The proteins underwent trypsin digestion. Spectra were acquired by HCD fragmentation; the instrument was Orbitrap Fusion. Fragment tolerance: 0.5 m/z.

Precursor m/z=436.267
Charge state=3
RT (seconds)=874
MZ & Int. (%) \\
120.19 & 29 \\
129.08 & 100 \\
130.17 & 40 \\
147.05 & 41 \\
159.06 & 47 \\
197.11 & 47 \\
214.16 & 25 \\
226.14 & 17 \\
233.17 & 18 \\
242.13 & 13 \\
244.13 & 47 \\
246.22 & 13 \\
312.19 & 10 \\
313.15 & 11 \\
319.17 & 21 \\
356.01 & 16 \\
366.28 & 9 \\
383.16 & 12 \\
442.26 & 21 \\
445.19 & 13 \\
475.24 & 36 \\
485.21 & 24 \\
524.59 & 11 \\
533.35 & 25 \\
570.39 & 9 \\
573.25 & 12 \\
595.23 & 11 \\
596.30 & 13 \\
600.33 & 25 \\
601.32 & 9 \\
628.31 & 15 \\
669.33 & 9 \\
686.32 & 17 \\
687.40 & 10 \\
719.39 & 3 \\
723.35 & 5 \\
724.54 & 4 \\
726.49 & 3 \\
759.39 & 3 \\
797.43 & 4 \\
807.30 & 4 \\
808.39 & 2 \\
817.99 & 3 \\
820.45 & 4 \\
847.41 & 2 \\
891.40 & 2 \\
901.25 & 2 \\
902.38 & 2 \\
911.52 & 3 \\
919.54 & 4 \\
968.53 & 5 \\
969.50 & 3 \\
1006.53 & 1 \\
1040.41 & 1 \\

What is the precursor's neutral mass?
1305.779 Da, calculated as (m/z − 1.00728) × 3.

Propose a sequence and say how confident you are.
QLPGNNIKPVVK
Estimated probability: 99%

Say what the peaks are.
129.08: y1-H2O | 147.05: y1 | 533.35: y10++ | 214.16: a2 | 485.21: y9++ | 442.26: y4 | 356.01: y10+++ | 242.13: b2 | 246.22: y2 | 313.15: b6++ | 570.39: y5 | 968.53: y9 | 797.43: y7 | 719.39: b7-H2O | 911.52: y8 | 969.50: y9 isotope | 847.41: b8-H2O

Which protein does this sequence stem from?
Myoferlin isoform X1 (myof.L, A0A8J0T9Y7), residues 209 to 220; the same sequence is also encoded elsewhere (other genes: 2).

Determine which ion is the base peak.
The identity of the m/z 129.08 peak is y1-H2O: the last residue (K), charge 1+ after loss of water.

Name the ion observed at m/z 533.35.
The peak at m/z 533.35 is the ion y10++, which here means the last 10 residues (PGNNIKPVVK), charge 2+.